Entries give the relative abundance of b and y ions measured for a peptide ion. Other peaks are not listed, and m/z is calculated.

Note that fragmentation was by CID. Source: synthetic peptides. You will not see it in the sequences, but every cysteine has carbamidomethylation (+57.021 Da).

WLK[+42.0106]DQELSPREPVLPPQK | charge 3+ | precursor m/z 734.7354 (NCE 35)
pk 300.171 5 [b2]
pk 341.218 3 [y6++]
pk 372.224 1 [y3]
pk 389.745 2 [y7++]
pk 454.266 1 [y8++]
pk 469.277 10 [y4]
pk 470.276 11 [b3]
pk 532.317 1 [y9++]
pk 570.290 2 [b9++]
pk 580.843 26 [y10++]
pk 582.361 3 [y5]
pk 585.303 4 [b4]
pk 624.359 45 [y11++]
pk 648.341 4 [b10++]
pk 681.429 16 [y6]
pk 712.862 13 [b11++]
pk 713.362 10 [b5]
pk 745.422 6 [y13++]
pk 761.388 1 [b12++]
pk 778.482 4 [y7]
pk 809.452 19 [y14++]
pk 810.923 3 [b13++]
pk 842.404 2 [b6]
pk 866.965 49 [y15++]
pk 907.525 2 [y8]
pk 915.991 3 [b15++]
pk 952.018 100 [y16++]
pk 955.488 8 [b7]
pk 964.517 1 [b16++]
pk 1008.560 19 [y17++]
pk 1028.547 2 [b17++]
pk 1042.520 2 [b8]

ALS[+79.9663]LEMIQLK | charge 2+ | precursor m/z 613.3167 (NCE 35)
pk 185.128 12 [b2]
pk 260.197 19 [y2]
pk 316.694 1 [y5++]
pk 352.127 17 [b3]
pk 381.215 2 [y6++]
pk 388.255 66 [y3]
pk 437.757 1 [y7++]
pk 465.211 2 [b4]
pk 501.340 58 [y4]
pk 521.256 8 [y8++]
pk 577.798 18 [y9++]
pk 594.253 39 [b5]
pk 632.380 87 [y5]
pk 725.294 8 [b6]
pk 761.423 100 [y6]
pk 838.378 13 [b7]
pk 874.507 28 [y7]
pk 966.437 9 [b8]
pk 1041.505 66 [y8]
pk 1079.521 10 [b9]

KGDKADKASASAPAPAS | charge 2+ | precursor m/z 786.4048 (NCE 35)
pk 274.140 40 [y3]
pk 301.151 6 [b3]
pk 345.177 2 [y4]
pk 429.246 3 [b4]
pk 442.230 30 [y5]
pk 486.759 2 [b10++]
pk 500.283 2 [b5]
pk 513.267 8 [y6]
pk 565.794 8 [b12++]
pk 600.299 7 [y7]
pk 614.320 6 [b13++]
pk 615.310 29 [b6]
pk 636.333 10 [y14++]
pk 649.839 53 [b14++]
pk 671.336 4 [y8]
pk 693.847 3 [y15++]
pk 698.365 5 [b15++]
pk 722.357 18 [y16++]
pk 733.884 76 [b16++]
pk 743.405 12 [b7]
pk 758.368 7 [y9]
pk 814.442 6 [b8]
pk 829.405 4 [y10]
pk 901.474 7 [b9]
pk 957.500 21 [y11]
pk 972.511 22 [b10]
pk 1059.543 15 [b11]
pk 1072.527 4 [y12]
pk 1130.580 100 [b12]
pk 1143.564 7 [y13]
pk 1227.633 3 [b13]
pk 1271.659 11 [y14]
pk 1298.670 63 [b14]
pk 1443.707 2 [y16]

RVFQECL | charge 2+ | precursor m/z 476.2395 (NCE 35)
pk 256.177 13 [b2]
pk 266.156 1 [b4++]
pk 292.133 57 [y2]
pk 330.677 26 [b5++]
pk 403.245 49 [b3]
pk 410.692 86 [b6++]
pk 421.175 72 [y3]
pk 531.304 70 [b4]
pk 549.234 21 [y4]
pk 660.346 87 [b5]
pk 696.302 11 [y5]
pk 820.377 100 [b6]

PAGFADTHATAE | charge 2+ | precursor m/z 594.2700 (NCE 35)
pk 169.097 3 [b2]
pk 219.098 14 [y2]
pk 226.119 17 [b3]
pk 320.145 7 [y3]
pk 373.187 23 [b4]
pk 391.182 13 [y4]
pk 399.182 13 [b8++]
pk 408.180 1 [y8++]
pk 434.701 29 [b9++]
pk 444.224 19 [b5]
pk 481.714 7 [y9++]
pk 485.225 100 [b10++]
pk 510.225 4 [y10++]
pk 520.743 94 [b11++]
pk 528.241 14 [y5]
pk 545.744 4 [y11++]
pk 559.251 55 [b6]
pk 629.289 45 [y6]
pk 660.299 6 [b7]
pk 744.316 32 [y7]
pk 797.358 36 [b8]
pk 815.353 54 [y8]
pk 868.395 43 [b9]
pk 962.421 13 [y9]
pk 969.442 35 [b10]
pk 1019.443 80 [y10]
pk 1040.480 20 [b11]
pk 1090.480 19 [y11]

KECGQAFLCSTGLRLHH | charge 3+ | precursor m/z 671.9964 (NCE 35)
pk 418.175 1 [b3]
pk 460.757 1 [y8++]
pk 467.726 1 [b8++]
pk 540.772 3 [y9++]
pk 562.321 3 [y4]
pk 597.314 3 [y10++]
pk 603.255 3 [b5]
pk 641.781 3 [b11++]
pk 706.367 4 [y12++]
pk 732.426 5 [y6]
pk 798.907 7 [y14++]
pk 804.885 4 [b14++]
pk 821.361 4 [b7]
pk 833.474 4 [y7]
pk 861.427 9 [b15++]
pk 878.922 17 [y15++]
pk 920.506 8 [y8]
pk 929.956 100 [b16++]
pk 934.445 13 [b8]
pk 943.443 29 [y16++]
pk 1080.537 3 [y9]

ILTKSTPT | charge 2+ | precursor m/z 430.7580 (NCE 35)
pk 217.118 8 [y2]
pk 227.175 37 [b2]
pk 328.223 3 [b3]
pk 371.229 6 [b7++]
pk 405.198 1 [y4]
pk 533.293 3 [y5]
pk 634.341 100 [y6]
pk 644.398 7 [b6]
pk 741.451 3 [b7]
pk 747.425 6 [y7]

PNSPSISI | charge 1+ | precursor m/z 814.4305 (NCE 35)
pk 299.135 17 [b3]
pk 332.218 4 [y3]
pk 396.188 5 [b4]
pk 419.250 3 [y4]
pk 483.220 9 [b5]
pk 516.303 100 [y5]
pk 596.304 67 [b6]
pk 603.335 44 [y6]
pk 683.336 40 [b7]
pk 717.378 3 [y7]

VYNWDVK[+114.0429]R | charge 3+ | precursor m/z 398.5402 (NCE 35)
pk 175.119 7 [y1]
pk 209.132 2 [y2++]
pk 258.666 15 [y3++]
pk 263.139 20 [b2]
pk 316.180 8 [y4++]
pk 377.182 12 [b3]
pk 409.219 9 [y5++]
pk 417.257 30 [y2]
pk 466.241 100 [y6++]
pk 510.251 4 [b7++]
pk 516.325 16 [y3]
pk 547.773 34 [y7++]
pk 563.261 1 [b4]
pk 631.352 13 [y4]
pk 678.288 14 [b5]
pk 817.432 2 [y5]

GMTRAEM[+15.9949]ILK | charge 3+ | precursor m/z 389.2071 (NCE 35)
pk 147.113 6 [y1]
pk 187.144 2 [y3++]
pk 189.069 12 [b2]
pk 260.197 4 [y2]
pk 325.183 2 [y5++]
pk 360.702 2 [y6++]
pk 373.281 10 [y3]
pk 438.752 6 [y7++]
pk 489.276 100 [y8++]
pk 510.254 4 [b9++]
pk 520.316 4 [y4]

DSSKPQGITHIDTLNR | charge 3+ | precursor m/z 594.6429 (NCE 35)
pk 402.246 1 [y3]
pk 434.735 13 [y7++]
pk 485.259 11 [y8++]
pk 503.294 17 [y4]
pk 526.262 21 [b10++]
pk 541.801 2 [y9++]
pk 570.312 5 [y10++]
pk 582.804 29 [b11++]
pk 618.321 30 [y5]
pk 634.341 2 [y11++]
pk 640.318 7 [b12++]
pk 682.868 100 [y12++]
pk 700.326 2 [b7]
pk 731.405 23 [y6]
pk 746.915 7 [y13++]
pk 790.431 8 [y14++]
pk 804.405 3 [b15++]
pk 813.410 4 [b8]
pk 868.464 6 [y7]
pk 914.458 5 [b9]
pk 969.511 4 [y8]
pk 1051.517 2 [b10]
pk 1139.617 2 [y10]

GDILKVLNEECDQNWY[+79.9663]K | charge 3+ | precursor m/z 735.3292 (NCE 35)
pk 286.140 21 [b3]
pk 288.615 4 [y3++]
pk 313.697 5 [b6++]
pk 370.239 4 [b7++]
pk 390.142 97 [y2]
pk 399.224 38 [b4]
pk 409.665 9 [y5++]
pk 427.261 6 [b8++]
pk 467.179 15 [y6++]
pk 491.782 6 [b9++]
pk 527.319 9 [b5]
pk 547.194 100 [y7++]
pk 556.303 31 [b10++]
pk 576.222 59 [y3]
pk 611.715 32 [y8++]
pk 626.387 28 [b6]
pk 636.319 26 [b11++]
pk 676.237 32 [y9++]
pk 690.265 93 [y4]
pk 693.832 25 [b12++]
pk 739.471 34 [b7]
pk 757.861 20 [b13++]
pk 789.800 18 [y11++]
pk 814.883 39 [b14++]
pk 818.323 13 [y5]
pk 839.334 30 [y12++]
pk 853.514 33 [b8]
pk 903.382 41 [y13++]
pk 907.923 52 [b15++]
pk 933.350 73 [y6]
pk 959.924 71 [y14++]
pk 982.557 33 [b9]
pk 1016.466 29 [y15++]
pk 1029.437 14 [b16++]
pk 1073.979 2 [y16++]
pk 1093.381 36 [y7]
pk 1111.599 39 [b10]
pk 1222.423 14 [y8]
pk 1271.630 4 [b11]
pk 1386.657 8 [b12]
pk 1677.661 2 [y12]